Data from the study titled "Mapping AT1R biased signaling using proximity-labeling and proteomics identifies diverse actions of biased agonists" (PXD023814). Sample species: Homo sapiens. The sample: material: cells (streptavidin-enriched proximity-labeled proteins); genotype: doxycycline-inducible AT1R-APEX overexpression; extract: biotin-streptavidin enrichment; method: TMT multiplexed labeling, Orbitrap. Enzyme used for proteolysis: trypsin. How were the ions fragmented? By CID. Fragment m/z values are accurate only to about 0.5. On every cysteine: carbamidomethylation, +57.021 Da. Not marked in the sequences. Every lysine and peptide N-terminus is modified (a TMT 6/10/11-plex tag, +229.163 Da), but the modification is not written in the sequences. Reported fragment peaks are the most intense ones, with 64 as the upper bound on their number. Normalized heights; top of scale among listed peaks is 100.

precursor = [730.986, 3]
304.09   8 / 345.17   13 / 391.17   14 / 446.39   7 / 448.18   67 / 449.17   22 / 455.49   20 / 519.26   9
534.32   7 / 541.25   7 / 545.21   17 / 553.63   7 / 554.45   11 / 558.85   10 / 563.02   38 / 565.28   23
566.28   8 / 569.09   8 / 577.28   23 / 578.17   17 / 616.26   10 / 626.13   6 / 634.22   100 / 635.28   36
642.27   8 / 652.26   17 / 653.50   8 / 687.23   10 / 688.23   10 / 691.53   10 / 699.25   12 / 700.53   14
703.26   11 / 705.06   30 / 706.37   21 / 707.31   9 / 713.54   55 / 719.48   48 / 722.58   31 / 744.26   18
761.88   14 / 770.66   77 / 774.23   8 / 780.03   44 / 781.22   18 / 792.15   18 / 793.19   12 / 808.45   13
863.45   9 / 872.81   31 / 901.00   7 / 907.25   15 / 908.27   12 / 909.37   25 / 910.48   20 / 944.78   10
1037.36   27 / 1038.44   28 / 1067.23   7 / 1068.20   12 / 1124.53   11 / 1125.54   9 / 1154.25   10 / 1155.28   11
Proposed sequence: TSFSQEQSCDSAGEGSER
Confidence: very strong
Modified residues: only the fixed ones; Chemical formula: C83[13C]4H136N25[15N]O38S; Theoretical neutral mass: 2189.9334 Da; Share of listed intensity explained: 55%; Bond coverage: 14 of 17; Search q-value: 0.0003; Measured neutral mass: 2189.936 Da; Order not fixed by the main ion series: T1-F3, E17-R18
Peak identities:
| m/z | ion |
|---|---|
| 304.09 | y2 |
| 391.17 | y3 |
| 448.18 | y4 |
| 449.17 | y4 isotope |
| 534.32 | y10 2+ |
| 565.28 | b3 |
| 566.28 | b3 isotope |
| 577.28 | y5 |
| 616.26 | y6-H2O |
| 634.22 | y6 |
| 635.28 | y6 isotope |
| 652.26 | b4 |
| 687.23 | y7-H2O |
| 700.53 | b10 2+ |
| 705.06 | y7 |
| 706.37 | y13 2+ |
| 770.66 | y14 2+ |
| 774.23 | y8-H2O |
| 792.15 | y8 |
| 793.19 | y8 isotope |
| 863.45 | b14-H2O 2+ |
| 872.81 | b14 2+ |
| 901.00 | b15 2+ |
| 907.25 | y9 |
| 909.37 | b6 |
| 944.78 | b16 2+ |
| 1037.36 | b7 |
| 1067.23 | y10 |
| 1124.53 | b8 |
| 1125.54 | b8 isotope |
| 1154.25 | y11 |